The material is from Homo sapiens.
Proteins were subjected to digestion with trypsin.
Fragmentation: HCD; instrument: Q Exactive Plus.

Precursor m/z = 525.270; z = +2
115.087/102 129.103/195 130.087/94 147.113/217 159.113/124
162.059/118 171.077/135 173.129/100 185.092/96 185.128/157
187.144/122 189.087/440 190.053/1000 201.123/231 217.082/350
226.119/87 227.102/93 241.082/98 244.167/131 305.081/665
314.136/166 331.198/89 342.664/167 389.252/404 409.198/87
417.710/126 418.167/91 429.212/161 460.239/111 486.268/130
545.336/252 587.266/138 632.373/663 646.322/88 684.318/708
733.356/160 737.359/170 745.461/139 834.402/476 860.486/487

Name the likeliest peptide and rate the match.
1) [+42.0106]-M[+15.9949]DLSGVK[+114.0429]K (almost certain)

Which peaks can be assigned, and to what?
147.113 [y1], 389.252 [y2], 545.336 [y4], 632.373 [y5], 745.461 [y6], 860.486 [y7], 190.053 [b1], 305.081 [b2], 418.167 [b3], 129.103 [y1-H2O], 130.087 [y1-NH3], 241.082 [b2-CH4SO], 162.059 [a1], 173.129 [internal LS-CO], 201.123 [internal LS], 486.268 [internal SGVK[+114.0429]]
Likely co-fragmented peptide: SETSWESPK (2+, m/z 525.74): 217.082 [b2], 244.167 [y2], 331.198 [y3], 460.239 [y4], 646.322 [y5], 733.356 [y6], 834.402 [y7]